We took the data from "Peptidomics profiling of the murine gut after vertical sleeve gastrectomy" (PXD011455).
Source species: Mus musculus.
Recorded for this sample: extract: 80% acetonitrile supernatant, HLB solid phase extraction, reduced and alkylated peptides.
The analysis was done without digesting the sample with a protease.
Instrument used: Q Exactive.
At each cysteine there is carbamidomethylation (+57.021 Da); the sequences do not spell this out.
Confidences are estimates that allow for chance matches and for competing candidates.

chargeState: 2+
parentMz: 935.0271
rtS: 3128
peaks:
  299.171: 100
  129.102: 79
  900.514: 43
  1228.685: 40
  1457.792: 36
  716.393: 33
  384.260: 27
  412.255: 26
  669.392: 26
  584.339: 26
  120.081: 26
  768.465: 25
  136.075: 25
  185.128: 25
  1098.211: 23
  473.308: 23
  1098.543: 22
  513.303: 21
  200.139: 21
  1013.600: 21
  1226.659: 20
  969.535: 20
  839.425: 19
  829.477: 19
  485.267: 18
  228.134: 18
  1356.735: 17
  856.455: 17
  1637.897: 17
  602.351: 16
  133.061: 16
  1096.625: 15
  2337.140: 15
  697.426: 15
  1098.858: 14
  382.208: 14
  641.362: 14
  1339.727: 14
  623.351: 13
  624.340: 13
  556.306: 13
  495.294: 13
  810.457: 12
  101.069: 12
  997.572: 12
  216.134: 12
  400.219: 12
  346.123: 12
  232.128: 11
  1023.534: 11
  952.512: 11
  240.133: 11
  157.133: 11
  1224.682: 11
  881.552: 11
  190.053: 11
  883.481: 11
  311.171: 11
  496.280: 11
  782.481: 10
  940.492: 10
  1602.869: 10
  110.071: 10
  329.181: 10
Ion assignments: 133.061: y1 +N; 232.128: y2 +V; 473.308: y4 +KL; 602.351: y5 +E; 716.393: y6 +N; 829.477: y7 +L; 900.514: y8 +A; 1013.600: y9 +I; 1228.685: y11 +SQ; 1356.735: y12 +Q; 1457.792: y13 +T; 185.128: b2 +LA; 299.171: b3 +N; 412.255: b4 +L; 513.303: b5 +T; 641.362: b6 +Q; 856.455: b8 +SQ; 969.535: b9 +I; 584.339: y5-H2O; 883.481: y8-NH3; 1339.727: y12-NH3; 495.294: b5-H2O; 496.280: b5-NH3; 623.351: b6-H2O; 624.340: b6-NH3; 839.425: b8-NH3; 952.512: b9-NH3; 1023.534: b10-NH3; 810.457: b15-H2O++; 157.133: a2; 384.260: a4; 200.139: int NL-CO; 228.134: int NL; 311.171: int NLT-H2O; 329.181: int NLT; 400.219: int ANLT; 101.069: Q immonium
Top hit: LANLTQSQIALNEKLVN
Probability correct: 99%
Elemental formula: C81H141N23O27
Calculated monoisotopic mass: 1868.0367 Da
Precursor mass error: +1.6 ppm
Intensity explained: 61%
Cleavages seen: 13 of 16
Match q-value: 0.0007
Measured neutral mass: 1868.040 Da
Order not shown by the fragments: L1-A2, S7-Q8, K14-L15